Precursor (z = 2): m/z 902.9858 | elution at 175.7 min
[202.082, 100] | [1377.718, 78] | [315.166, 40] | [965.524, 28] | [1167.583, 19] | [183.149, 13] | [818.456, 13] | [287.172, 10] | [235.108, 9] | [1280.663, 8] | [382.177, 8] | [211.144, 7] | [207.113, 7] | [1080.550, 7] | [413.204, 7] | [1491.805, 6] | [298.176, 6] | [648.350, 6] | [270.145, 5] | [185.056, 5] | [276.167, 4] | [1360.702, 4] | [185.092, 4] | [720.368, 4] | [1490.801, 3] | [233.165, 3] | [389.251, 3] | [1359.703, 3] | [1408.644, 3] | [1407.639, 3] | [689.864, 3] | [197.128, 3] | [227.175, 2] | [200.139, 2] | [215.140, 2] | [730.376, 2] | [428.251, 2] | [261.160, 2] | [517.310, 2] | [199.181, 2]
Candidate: SNILPLSDFGIMQITR (prob. 0.99)
PTMs: none
Chemical formula: C80H133N21O24S
Theoretical neutral mass: 1803.9553 Da
Precursor mass error: +1.0 ppm
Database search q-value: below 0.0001
Source protein: Ribonuclease G (cafA, Q8KAA6)
Protein positions: 433-448
Species: Chlorobaculum tepidum
Labelled peaks: b2 (202.08), y12 (1377.72), b3 (315.17), y8 (965.52), y10 (1167.58), int(LP-CO) (183.15), y7 (818.46), a3 (287.17), y11 (1280.66), int(LP) (211.14), y9 (1080.55), int(PLSD) (413.20), int(PLS) (298.18), y5 (648.35), b2-NH3 (185.06), y2 (276.17), y12-NH3 (1360.70), y13 (1490.80), y3 (389.25), y12-H2O (1359.70), int(IT-H2O) (197.13), int(IL) (227.18), int(IT) (215.14), b4 (428.25), y4 (517.31), int(IL-CO) (199.18)

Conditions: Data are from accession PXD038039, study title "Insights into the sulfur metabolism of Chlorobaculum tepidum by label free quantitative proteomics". Source organism: Chlorobaculum tepidum TLS. Recorded for this sample: material: whole cell lysate; time: 40 hours post incubation. The protease here was trypsin. Peptides were fragmented with HCD.